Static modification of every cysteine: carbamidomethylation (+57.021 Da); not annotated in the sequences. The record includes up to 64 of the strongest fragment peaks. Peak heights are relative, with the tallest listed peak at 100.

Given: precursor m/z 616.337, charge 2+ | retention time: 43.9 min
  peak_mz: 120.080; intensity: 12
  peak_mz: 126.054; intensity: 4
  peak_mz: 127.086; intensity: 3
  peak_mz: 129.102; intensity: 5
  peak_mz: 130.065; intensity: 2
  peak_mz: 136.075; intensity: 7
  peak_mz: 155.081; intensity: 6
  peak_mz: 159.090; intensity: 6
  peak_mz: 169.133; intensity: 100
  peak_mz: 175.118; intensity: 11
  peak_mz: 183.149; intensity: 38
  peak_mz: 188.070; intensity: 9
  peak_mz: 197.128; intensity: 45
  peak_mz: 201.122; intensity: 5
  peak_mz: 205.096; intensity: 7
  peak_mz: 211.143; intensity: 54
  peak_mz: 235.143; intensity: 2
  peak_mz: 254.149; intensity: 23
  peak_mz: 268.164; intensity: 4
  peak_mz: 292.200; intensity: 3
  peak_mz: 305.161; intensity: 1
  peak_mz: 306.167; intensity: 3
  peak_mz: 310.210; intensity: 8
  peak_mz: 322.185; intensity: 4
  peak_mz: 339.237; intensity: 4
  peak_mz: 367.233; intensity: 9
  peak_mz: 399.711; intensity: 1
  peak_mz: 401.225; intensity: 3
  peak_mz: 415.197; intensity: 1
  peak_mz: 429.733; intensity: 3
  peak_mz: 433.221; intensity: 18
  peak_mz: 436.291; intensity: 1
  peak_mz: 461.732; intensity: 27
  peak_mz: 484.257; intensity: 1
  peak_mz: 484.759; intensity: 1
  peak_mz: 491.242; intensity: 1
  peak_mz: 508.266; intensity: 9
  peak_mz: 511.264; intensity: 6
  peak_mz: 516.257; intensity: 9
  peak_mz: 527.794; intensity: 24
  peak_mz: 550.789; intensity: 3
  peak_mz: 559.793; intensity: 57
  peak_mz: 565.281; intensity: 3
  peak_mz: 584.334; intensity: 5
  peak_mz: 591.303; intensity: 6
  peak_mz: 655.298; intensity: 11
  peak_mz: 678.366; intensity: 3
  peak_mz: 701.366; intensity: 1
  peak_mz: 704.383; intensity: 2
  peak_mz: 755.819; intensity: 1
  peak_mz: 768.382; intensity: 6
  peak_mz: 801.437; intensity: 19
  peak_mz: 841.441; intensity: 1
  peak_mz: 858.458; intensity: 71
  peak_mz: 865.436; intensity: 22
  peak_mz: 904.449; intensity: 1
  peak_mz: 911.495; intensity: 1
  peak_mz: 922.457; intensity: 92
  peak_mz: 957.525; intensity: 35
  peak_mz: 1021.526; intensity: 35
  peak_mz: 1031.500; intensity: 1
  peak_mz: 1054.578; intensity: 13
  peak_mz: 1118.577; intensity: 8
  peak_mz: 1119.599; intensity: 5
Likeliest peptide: IPVGPIM[+15.9949]WFR (very strong)
Calculated mass: 1230.6583 Da
Bonds covered: 9 of 9
Protein match: Signal-regulatory protein beta-1 (SIRPB1, O00241)
Location: 60-69
Organism: Homo sapiens
Measured neutral mass: 1230.659 Da
Fragment assignments:
mz,ion
120.080,Imm-F
127.086,internal-GP-CO
155.081,internal-GP
159.090,Imm-W
169.133,internal-PV-CO
175.118,y1
183.149,a2
197.128,internal-PV
211.143,b2
254.149,internal-PVG
268.164,internal-GPI
292.200,b3-H2O
305.161,y2-NH3
310.210,b3
322.185,y2
339.237,a4
367.233,b4
401.225,y6-CH4SO^2
415.197,internal-GPIM[+15.9949]
429.733,y7-CH4SO^2
433.221,y6^2
461.732,y7^2
491.242,y3-NH3
508.266,y3
511.264,y8^2
527.794,y9-CH4SO^2
559.793,y9^2
584.334,p-CH4SO^2
591.303,y4-CH4SO
655.298,y4
704.383,y5-CH4SO
768.382,y5
801.437,y6-CH4SO
858.458,y7-CH4SO
865.436,y6
922.457,y7
957.525,y8-CH4SO
1021.526,y8
1054.578,y9-CH4SO
1118.577,y9

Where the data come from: Material from Homo sapiens was analysed. The sample: material: urine; clinical group: healthy; extract: protein fraction (ultrafiltration retentate, digested); fraction: fraction 6; method: LC-MS/MS, Q Exactive. Acquired with HCD fragmentation.